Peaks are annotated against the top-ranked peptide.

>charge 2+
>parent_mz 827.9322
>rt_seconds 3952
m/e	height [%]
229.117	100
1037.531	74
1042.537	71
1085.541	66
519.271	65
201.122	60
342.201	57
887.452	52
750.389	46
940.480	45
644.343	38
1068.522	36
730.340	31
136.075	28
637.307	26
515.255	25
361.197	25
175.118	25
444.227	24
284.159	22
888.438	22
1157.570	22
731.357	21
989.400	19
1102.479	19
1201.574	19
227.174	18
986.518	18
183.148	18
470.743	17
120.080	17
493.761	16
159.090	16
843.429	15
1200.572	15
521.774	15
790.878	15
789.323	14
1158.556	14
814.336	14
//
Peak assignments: y1+ at 175.118, y8+ at 1085.541, y9+ at 1200.572, b2+ at 229.117, b3+ at 342.201, y8-NH3+ at 1068.522, a2+ at 201.122, W immonium at 159.090, y9+ isotope at 1201.574
Assignment: DLLLDPAWEK(carb)QQR (confidence 35%)
Observed mass: 1653.850 Da

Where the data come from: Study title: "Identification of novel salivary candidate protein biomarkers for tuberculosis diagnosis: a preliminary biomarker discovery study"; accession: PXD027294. Organism(s): Homo sapiens. The sample: material: saliva. Protease used: trypsin. These are HCD spectra acquired on Q Exactive.